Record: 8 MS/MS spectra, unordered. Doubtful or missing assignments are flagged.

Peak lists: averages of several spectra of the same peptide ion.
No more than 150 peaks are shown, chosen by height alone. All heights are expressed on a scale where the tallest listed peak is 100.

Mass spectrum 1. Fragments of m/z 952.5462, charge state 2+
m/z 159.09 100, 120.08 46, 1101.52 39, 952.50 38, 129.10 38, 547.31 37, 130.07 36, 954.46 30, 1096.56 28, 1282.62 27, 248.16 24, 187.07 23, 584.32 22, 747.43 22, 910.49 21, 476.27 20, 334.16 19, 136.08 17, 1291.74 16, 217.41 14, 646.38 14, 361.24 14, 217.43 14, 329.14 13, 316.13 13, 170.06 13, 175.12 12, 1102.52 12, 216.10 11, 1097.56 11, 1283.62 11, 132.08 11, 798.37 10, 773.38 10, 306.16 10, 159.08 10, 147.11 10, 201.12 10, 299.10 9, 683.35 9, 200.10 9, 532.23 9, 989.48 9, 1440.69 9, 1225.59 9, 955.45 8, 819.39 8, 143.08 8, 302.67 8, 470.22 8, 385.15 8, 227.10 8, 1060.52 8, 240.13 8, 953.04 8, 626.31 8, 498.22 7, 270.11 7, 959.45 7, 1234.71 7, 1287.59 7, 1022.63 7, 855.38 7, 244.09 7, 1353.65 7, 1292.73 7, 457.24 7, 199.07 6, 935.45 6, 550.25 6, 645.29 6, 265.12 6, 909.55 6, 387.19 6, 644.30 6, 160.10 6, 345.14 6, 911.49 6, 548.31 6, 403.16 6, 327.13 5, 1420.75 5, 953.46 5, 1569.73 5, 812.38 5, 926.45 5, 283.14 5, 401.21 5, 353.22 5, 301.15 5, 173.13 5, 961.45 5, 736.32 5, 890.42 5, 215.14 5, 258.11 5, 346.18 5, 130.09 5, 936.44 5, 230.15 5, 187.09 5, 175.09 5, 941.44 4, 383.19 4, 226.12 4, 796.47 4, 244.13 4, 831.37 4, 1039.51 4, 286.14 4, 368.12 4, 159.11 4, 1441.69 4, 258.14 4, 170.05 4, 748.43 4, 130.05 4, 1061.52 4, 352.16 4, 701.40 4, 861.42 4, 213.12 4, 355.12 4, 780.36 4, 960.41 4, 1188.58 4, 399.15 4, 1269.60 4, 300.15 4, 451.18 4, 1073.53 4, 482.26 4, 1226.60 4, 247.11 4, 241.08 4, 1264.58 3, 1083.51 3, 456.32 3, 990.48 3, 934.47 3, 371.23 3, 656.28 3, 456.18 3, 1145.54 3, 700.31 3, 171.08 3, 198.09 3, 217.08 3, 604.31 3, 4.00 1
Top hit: KLEIEGPDILLVPTNPR
Assignment confidence: 90%
Intensity explained: 8%
Annotated peaks:
175.12: y1+
353.22: b3-H2O+
371.23: b3+
584.32: y5+
646.38: y12++
796.47: y7+
909.55: y8+
1022.63: y9+
1234.71: y11+
1291.74: y12+
1292.73: y12+ iso1
1420.75: y13+

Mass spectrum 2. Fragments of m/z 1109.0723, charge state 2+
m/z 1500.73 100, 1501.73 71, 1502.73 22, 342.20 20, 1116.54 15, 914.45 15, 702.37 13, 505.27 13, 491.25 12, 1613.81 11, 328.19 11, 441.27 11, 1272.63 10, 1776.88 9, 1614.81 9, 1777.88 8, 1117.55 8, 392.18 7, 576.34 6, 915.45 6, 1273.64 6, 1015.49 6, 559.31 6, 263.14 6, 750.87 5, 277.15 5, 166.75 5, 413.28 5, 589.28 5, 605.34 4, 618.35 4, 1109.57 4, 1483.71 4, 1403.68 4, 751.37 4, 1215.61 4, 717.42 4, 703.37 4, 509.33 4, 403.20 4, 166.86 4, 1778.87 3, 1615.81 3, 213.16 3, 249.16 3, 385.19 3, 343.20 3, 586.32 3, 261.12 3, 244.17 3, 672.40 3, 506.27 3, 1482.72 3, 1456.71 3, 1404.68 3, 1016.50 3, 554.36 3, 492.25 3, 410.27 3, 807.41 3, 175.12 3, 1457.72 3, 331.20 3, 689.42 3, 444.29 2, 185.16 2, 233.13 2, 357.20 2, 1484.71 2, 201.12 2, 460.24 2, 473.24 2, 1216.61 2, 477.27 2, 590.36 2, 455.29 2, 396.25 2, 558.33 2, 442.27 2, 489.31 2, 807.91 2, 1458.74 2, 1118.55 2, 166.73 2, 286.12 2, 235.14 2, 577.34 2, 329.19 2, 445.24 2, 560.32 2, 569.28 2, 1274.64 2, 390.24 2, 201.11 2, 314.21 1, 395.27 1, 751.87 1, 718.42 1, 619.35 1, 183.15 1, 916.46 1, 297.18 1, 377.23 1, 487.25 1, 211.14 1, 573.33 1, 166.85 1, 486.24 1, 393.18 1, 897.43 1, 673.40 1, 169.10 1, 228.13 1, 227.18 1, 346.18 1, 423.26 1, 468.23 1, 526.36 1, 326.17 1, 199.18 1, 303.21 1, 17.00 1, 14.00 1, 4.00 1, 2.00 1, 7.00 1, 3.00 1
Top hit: LDLVYLPMGVTTPDIWGGNR
Assignment confidence: 99%
Intensity explained: 79% | Protein match: Quinoprotein glucose dehydrogenase (gcd, P15877)
Annotated peaks:
175.12: y1+
183.15: int. LP-CO
185.16: int. LV-CO
201.12: a2+
211.14: int. LP
213.16: int. LV
235.14: int. VY-CO
249.16: int. YL-CO
263.14: int. VY
277.15: int. YL
286.12: int. PMG
314.21: a3+
326.17: int. PDI
328.19: int. DLV
329.19: int. DLV iso1
342.20: b3+
343.20: b3+ iso1
346.18: y3+
357.20: int. IWG
385.19: y4-H2O+
403.20: y4+
413.28: a4+
423.26: b4-H2O+
441.27: b4+
442.27: b4+ iso1
486.24: int. PMGVT
489.31: int. LVYL
491.25: int. DLVY
492.25: int. DLVY iso1
569.28: int. PDIWG
586.32: b5-H2O+
589.28: y5+
689.42: a6+
702.37: y6+
703.37: y6+ iso1
717.42: b6+
718.42: b6+ iso1
750.87: y14++
751.37: y14++ iso1
751.87: y14++ iso2
807.41: y15++
807.91: y15++ iso1
897.43: y8-NH3+
914.45: y8+
915.45: y8+ iso1
916.46: y8+ iso2
1015.49: y9+
1016.50: y9+ iso1
1116.54: y10+
1117.55: y10+ iso1
1118.55: y10+ iso2
1215.61: y11+
1216.61: y11+ iso1
1272.63: y12+
1273.64: y12+ iso1
1274.64: y12+ iso2
1403.68: y13+
1404.68: y13+ iso1
1482.72: y14-H2O+
1483.71: y14-NH3+
1484.71: y14-NH3+ iso1
1500.73: y14+
1501.73: y14+ iso1
1502.73: y14+ iso2
1613.81: y15+
1614.81: y15+ iso1
1615.81: y15+ iso2
1776.88: y16+
1777.88: y16+ iso1
1778.87: y16+ iso2

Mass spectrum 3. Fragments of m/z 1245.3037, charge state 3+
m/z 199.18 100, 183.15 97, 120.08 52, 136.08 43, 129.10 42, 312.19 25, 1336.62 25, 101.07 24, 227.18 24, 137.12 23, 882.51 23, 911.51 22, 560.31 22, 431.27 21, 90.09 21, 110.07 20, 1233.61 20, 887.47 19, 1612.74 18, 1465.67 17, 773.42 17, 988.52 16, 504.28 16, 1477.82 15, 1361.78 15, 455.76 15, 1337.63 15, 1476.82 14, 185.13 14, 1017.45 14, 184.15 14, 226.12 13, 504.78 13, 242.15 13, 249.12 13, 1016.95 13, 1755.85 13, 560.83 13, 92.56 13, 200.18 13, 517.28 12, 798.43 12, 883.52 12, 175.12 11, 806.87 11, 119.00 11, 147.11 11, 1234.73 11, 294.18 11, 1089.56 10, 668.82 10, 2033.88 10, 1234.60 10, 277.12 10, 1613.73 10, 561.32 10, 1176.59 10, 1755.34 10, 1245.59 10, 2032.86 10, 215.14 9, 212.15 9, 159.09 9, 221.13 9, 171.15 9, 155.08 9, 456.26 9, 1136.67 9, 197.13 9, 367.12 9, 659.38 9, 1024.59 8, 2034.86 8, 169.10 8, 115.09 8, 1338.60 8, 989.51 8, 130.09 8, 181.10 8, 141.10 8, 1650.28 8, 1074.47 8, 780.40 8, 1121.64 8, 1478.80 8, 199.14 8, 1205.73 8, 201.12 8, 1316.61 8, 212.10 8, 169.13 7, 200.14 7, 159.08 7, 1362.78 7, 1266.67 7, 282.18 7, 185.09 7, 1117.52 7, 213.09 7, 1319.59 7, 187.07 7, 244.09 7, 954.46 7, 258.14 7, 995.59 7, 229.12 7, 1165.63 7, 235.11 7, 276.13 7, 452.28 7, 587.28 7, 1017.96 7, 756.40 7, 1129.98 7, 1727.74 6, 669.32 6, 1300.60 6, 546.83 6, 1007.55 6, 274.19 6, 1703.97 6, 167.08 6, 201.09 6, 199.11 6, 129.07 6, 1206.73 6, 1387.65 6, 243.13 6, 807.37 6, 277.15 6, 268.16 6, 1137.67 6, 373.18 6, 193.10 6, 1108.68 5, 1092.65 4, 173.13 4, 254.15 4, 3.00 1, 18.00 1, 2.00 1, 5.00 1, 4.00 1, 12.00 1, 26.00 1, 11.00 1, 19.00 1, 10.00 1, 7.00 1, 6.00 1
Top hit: LIPITSQNRIPLLQNGTFDFECGSTTNNVERQK
Assignment confidence: 99%
Intensity explained: 40% | Protein match: Glutamate/aspartate import solute-binding protein (gltI, P37902)
Annotated peaks:
101.07: Imm-Q
120.08: Imm-F
129.10: y1-H2O+
130.09: y1-NH3+
147.11: y1+
199.18: a2+
200.18: a2+ iso1
227.18: b2+
258.14: y2-NH3+
294.18: int. PIT-H2O
312.19: int. PIT
431.27: y3+
452.28: int. PLLQ
560.31: y4+
561.32: y4+ iso1
659.38: y5+
668.82: y12++
669.32: y12++ iso1
756.40: y6-NH3+
773.42: y6+
806.87: y14++
807.37: y14++ iso1
887.47: y7+
988.52: y8+
1016.95: y18++
1017.45: y18++ iso1
1017.96: y18++ iso2
1089.56: y9+
1108.68: a10+
1136.67: b10+
1137.67: b10+ iso1
1176.59: y10+
1233.61: y11+
1234.60: y11+ iso1
1319.59: y12-NH3+
1336.62: y12+
1337.63: y12+ iso1
1465.67: y13+
1612.74: y14+
1613.73: y14+ iso1
1727.74: y15+

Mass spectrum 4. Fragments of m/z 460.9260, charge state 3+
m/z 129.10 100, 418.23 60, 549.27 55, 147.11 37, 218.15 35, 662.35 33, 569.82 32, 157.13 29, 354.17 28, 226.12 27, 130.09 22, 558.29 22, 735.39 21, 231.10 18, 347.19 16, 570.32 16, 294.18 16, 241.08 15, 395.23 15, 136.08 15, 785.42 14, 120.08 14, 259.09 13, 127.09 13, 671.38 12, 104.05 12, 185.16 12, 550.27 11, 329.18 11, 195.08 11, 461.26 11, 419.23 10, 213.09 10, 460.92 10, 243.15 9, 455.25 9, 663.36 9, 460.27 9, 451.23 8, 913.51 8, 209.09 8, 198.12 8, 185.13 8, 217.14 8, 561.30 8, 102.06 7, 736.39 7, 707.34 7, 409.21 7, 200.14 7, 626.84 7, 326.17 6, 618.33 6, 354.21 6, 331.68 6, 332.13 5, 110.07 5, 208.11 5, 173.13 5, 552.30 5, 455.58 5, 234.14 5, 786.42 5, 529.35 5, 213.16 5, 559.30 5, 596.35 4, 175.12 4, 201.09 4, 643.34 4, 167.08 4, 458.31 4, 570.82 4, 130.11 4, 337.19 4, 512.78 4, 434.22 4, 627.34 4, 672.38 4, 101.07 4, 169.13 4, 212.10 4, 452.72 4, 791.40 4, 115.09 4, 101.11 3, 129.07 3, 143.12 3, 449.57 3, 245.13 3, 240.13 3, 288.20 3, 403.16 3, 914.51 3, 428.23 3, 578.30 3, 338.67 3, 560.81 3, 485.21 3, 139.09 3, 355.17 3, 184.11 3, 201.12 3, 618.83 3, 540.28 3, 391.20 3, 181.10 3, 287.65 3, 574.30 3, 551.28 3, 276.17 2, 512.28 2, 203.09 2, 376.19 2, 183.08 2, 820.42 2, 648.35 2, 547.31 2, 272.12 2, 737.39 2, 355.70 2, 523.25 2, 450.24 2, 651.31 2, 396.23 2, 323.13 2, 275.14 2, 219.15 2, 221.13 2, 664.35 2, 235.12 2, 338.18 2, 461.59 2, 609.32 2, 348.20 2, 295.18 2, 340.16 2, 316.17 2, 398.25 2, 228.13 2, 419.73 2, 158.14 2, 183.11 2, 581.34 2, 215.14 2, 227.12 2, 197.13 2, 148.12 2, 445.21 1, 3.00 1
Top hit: KNPQKNLYTFK
Assignment confidence: 99%
Intensity explained: 48% | Protein match: Acid stress chaperone HdeB (hdeB, P0AET2)
Annotated peaks:
101.07: Imm-Q
101.11: a1+
120.08: Imm-F
129.10: y1-H2O+
130.09: y1-NH3+
130.11: y1-H2O+ iso1
136.08: Imm-Y
147.11: y1+
148.12: y1+ iso1
226.12: b2-NH3+
227.12: b2-NH3+ iso1
243.15: b2+
276.17: y2-H2O+
294.18: y2+
295.18: y2+ iso1
340.16: int. NPQ
347.19: b6-NH3++
354.21: int. PQK
355.70: b6++
391.20: int. NLY
395.23: y3+
396.23: y3+ iso1
418.23: y10+++
450.24: b4-H2O+
451.23: b4-NH3+
455.25: precursor-NH3+++
455.58: precursor-NH3+++ iso1
460.92: precursor+++
461.26: precursor+++ iso1
461.59: precursor+++ iso2
512.28: y8-H2O++
512.78: y8-NH3++
540.28: y4-H2O+
558.29: y4+
559.30: y4+ iso1
560.81: y9-H2O++
561.30: y9-NH3++
569.82: y9++
570.32: y9++ iso1
570.82: y9++ iso2
581.34: int. PQKNL
596.35: b5+
609.32: b10-NH3++
618.33: y10-NH3++
618.83: y10-NH3++ iso1
626.84: y10++
627.34: y10++ iso1
671.38: y5+
672.38: y5+ iso1
785.42: y6+
786.42: y6+ iso1
913.51: y7+
914.51: y7+ iso1

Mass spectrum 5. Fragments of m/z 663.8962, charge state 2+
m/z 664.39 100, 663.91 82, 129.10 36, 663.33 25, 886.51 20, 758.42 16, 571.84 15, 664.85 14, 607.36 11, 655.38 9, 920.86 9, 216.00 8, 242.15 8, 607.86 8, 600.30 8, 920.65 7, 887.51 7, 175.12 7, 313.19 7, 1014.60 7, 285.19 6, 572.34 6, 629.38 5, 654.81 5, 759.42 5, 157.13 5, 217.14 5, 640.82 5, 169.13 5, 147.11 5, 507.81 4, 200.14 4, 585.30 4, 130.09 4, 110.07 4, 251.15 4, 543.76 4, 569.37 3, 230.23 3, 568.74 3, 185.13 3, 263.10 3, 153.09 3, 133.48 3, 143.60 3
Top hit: LAGAKKEVINQR
Assignment confidence: 99%
Intensity explained: 47% | Protein match: Maltose/maltodextrin import ATP-binding protein MalK (malK, P68187)
Annotated peaks:
157.13: a2+
175.12: y1+
185.13: b2+
200.14: int. AK
242.15: b3+
285.19: b6++
313.19: b4+
507.81: y8++
569.37: b6+
571.84: y10++
572.34: y10++ iso1
607.36: y11++
607.86: y11++ iso1
629.38: y5+
655.38: precursor-NH3++
663.91: precursor++
758.42: y6+
759.42: y6+ iso1
886.51: y7+
887.51: y7+ iso1
1014.60: y8+

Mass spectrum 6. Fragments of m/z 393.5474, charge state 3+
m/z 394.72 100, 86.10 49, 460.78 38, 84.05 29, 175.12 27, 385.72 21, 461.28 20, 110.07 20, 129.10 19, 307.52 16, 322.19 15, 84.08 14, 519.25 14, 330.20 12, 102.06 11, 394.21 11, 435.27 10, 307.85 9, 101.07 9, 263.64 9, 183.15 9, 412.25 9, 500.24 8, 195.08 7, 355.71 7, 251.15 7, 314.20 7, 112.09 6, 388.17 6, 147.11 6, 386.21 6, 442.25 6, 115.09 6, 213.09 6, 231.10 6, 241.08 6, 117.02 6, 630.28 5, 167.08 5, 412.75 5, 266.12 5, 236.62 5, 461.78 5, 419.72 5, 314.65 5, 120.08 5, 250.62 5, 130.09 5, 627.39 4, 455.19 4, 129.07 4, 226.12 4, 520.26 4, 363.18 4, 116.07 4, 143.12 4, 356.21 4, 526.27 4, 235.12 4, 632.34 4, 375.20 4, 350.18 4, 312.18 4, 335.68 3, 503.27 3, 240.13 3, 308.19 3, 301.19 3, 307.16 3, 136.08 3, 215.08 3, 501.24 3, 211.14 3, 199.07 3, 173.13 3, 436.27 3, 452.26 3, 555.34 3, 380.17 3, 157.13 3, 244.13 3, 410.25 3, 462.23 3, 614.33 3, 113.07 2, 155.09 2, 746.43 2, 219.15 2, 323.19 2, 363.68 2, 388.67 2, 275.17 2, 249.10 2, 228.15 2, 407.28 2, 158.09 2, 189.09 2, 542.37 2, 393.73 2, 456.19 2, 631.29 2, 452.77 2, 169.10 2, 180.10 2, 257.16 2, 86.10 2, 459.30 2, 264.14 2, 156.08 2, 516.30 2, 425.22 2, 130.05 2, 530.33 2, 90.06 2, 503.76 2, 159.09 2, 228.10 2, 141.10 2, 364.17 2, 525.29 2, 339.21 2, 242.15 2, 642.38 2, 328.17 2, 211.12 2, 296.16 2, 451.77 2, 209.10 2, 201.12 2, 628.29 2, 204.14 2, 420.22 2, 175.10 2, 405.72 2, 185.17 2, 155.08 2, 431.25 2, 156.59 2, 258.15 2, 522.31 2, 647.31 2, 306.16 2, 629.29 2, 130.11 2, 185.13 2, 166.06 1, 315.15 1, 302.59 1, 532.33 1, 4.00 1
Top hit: LHALPQGSAER
Assignment confidence: 99%
Intensity explained: 27%
Annotated peaks:
84.05: Imm-E-H2O
86.10: Imm-L/I
101.07: Imm-Q
102.06: Imm-E
110.07: Imm-H
112.09: Imm-R-NH3
158.09: y1-NH3+
175.12: y1+
251.15: b2+
322.19: b3+
323.19: b3+ iso1
364.17: y7-NH3++
375.20: y3+
407.28: a4+
435.27: b4+
436.27: b4+ iso1
462.23: y4+
519.25: y5+
520.26: y5+ iso1
532.33: b5+
630.28: y6-NH3+
631.29: y6-NH3+ iso1
642.38: b6-H2O+
647.31: y6+

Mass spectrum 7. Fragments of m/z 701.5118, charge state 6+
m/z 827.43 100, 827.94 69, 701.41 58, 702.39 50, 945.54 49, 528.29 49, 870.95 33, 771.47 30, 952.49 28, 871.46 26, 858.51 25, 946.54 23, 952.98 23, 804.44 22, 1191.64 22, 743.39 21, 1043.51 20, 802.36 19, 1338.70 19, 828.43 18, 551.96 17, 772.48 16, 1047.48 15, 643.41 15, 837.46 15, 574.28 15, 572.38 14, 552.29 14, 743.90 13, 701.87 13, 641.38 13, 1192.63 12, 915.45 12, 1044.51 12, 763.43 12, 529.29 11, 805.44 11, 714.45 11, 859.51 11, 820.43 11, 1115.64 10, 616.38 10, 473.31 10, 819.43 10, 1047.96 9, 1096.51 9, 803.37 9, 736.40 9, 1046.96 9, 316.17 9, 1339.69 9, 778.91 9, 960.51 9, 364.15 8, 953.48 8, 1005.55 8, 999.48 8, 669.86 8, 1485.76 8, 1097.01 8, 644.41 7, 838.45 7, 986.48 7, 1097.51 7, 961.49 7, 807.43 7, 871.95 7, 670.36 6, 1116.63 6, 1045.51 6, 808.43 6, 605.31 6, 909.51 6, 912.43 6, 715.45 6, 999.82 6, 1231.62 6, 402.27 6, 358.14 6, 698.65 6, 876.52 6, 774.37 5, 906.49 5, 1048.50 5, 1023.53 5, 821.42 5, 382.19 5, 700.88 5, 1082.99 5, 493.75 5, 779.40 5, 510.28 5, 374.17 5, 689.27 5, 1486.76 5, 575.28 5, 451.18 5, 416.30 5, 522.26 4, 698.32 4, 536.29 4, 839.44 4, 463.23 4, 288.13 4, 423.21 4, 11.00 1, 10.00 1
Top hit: KYMLSLTWN[+0.9840]APMEAFTEKDQFFHGVGVDGVYLPFHK
Assignment confidence: 90%
Intensity explained: 31% | Protein match: NADPH:quinone oxidoreductase MdaB (mdaB, P0AEY5)
Annotated peaks:
358.14: int. PME
382.19: int. PFH
423.21: b3+
463.23: y13+++
510.28: y4-H2O+
528.29: y4+
529.29: y4+ iso1
536.29: b4+
605.31: b10++
641.38: y5+
736.40: b6+
804.44: y6+
805.44: y6+ iso1
807.43: y21+++
819.43: b7-H2O+
820.43: b7-NH3+
821.42: b7-NH3+ iso1
827.43: y15-H2O++
827.94: y15-H2O++ iso1
828.43: y15-H2O++ iso2
837.46: b7+
838.45: b7+ iso1
839.44: b7+ iso2
960.51: y8+
999.48: b17-NH3++
1005.55: b8-H2O+
1023.53: b8+
1231.62: y11+

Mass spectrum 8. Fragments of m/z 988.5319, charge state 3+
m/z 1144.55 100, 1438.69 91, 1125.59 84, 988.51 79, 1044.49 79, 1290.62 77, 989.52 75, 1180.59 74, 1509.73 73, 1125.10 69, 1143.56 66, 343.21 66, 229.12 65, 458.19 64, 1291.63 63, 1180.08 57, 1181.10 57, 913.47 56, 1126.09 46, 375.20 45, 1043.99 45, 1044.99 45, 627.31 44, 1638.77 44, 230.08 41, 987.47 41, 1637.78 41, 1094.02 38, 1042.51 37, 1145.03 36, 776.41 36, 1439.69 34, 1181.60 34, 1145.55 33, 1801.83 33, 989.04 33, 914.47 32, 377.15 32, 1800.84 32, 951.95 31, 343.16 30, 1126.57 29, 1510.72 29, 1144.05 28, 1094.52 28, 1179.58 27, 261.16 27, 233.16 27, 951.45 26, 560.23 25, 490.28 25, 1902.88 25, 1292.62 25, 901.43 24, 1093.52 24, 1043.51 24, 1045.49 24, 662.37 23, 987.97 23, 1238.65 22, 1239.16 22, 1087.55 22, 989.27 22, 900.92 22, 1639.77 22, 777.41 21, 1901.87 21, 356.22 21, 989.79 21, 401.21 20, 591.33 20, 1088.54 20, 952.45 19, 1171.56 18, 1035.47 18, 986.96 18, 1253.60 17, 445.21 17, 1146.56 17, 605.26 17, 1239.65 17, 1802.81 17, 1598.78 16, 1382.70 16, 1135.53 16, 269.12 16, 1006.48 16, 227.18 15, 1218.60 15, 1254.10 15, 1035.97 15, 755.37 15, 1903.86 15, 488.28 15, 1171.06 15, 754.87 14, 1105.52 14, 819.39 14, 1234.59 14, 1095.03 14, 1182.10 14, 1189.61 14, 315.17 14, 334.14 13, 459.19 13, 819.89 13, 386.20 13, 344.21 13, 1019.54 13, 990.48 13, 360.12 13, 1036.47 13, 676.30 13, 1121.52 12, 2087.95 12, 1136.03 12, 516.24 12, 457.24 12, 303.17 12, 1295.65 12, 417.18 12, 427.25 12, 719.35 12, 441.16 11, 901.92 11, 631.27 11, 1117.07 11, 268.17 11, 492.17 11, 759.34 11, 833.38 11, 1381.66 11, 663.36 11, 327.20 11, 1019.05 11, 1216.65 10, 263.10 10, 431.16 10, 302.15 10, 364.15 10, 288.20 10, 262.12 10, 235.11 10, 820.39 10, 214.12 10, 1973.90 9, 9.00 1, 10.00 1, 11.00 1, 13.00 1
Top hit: LFNLVQPDIAC[+57.0215]FGEKDFQQLALIRK
Assignment confidence: 60%
Annotated peaks:
233.16: a2+
261.16: b2+
375.20: b3+
488.28: b4+
1019.05: y17++
1019.54: y17++ iso1
1125.10: y19++
1125.59: y19++ iso1
1126.09: y19++ iso2
1238.65: y21++
1239.16: y21++ iso1
1239.65: y21++ iso2

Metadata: The material is from Escherichia coli. Fragmentation type: HCD.